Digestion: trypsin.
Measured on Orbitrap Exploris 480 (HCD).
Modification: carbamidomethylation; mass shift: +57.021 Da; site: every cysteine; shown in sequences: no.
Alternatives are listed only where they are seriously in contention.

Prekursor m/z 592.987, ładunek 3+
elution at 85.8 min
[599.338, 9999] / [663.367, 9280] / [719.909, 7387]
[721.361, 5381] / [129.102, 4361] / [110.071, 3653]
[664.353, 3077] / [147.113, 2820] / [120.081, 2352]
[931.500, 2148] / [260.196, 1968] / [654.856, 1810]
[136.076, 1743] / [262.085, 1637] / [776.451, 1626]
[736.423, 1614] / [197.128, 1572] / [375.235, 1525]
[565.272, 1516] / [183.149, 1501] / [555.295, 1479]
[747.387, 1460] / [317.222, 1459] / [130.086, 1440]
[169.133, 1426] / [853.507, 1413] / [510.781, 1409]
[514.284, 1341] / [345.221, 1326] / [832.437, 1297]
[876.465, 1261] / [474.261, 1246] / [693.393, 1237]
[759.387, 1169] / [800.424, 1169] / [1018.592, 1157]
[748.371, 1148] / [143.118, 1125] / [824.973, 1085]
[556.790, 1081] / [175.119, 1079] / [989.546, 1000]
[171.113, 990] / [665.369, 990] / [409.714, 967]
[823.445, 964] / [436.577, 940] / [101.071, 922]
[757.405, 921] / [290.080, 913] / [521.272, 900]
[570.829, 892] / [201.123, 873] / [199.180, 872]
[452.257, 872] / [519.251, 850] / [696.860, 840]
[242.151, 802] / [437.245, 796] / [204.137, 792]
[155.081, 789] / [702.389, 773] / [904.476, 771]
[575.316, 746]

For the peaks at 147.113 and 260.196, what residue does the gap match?
Difference 113.083, in line with leucine or isoleucine (L/I) (residue mass 113.084).

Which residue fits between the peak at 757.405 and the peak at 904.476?
That is a gap of 147.071, so it matches phenylalanine (F) (residue mass 147.068).

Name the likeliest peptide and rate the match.
LGLTKEDFHAIYELK (near certain, 99%)

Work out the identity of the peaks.
mz,ion
129.102,y1-H2O
110.071,H immonium
147.113,y1
120.081,F immonium
260.196,y2
136.076,Y immonium
736.423,y6
555.295,y14^3
747.387,y12^2
130.086,y1-NH3
510.781,y8^2
832.437,y14^2
759.387,b13^2
143.118,a2
556.790,b10^2
171.113,b2
757.405,b7
521.272,b9^2
696.860,y11^2
437.245,y7^2
904.476,b8
Likely co-fragmented peptide: LGHADAVGPILQGIARPVNDLSR/4 at m/z 593.08, with y1 175.119, y3 375.235, b6 565.272, b8 721.361, y7 800.424, b10 931.500